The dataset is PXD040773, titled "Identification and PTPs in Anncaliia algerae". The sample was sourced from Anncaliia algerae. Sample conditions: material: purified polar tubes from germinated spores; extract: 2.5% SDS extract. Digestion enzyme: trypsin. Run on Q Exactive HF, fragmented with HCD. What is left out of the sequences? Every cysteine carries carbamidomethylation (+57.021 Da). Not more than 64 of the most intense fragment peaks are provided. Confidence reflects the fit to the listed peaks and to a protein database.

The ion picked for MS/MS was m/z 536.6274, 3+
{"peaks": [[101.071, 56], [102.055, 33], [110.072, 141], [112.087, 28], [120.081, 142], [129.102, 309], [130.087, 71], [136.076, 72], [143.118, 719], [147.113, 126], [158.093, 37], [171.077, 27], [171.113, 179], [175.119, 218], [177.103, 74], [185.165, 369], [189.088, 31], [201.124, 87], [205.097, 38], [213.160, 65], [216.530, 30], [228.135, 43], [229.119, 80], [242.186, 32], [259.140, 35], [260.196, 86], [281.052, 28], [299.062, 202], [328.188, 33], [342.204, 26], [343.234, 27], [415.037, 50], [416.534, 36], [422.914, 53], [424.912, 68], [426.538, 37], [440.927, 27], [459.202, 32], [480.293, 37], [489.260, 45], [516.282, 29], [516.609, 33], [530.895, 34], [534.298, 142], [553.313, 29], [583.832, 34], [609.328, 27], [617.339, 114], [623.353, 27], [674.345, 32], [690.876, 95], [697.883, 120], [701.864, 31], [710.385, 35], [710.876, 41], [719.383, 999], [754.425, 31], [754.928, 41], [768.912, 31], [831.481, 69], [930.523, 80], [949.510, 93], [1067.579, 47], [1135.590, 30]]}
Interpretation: AVGFQRPQTSFITR
Probability: 99%
Modified residues: none; Calculated mass: 1606.8580 Da; Bonds covered: 8 of 13; Source protein: Uncharacterized protein (H312_00926, A0A059F3E7); Protein positions: 408-421; Taxon: Anncaliia algerae; Order not shown by the fragments: P7-T9, S10-T13
Peak assignments: 101.07 (immonium Q), 112.09 (immonium R-NH3), 120.08 (immonium F), 143.12 (a2), 158.09 (y1-NH3), 171.08 (int(TS-H2O)), 171.11 (b2), 175.12 (y1), 177.10 (int(GF-CO)), 189.09 (int(TS)), 205.10 (int(GF)), 228.14 (b3), 259.14 (y2-NH3), 489.26 (int(GFQR)), 553.31 (y9++), 617.34 (y10++), 623.35 (y5), 690.88 (y11++), 710.39 (y12-H2O++), 710.88 (y12-NH3++), 719.38 (y12++), 768.91 (y13++), 949.51 (y8)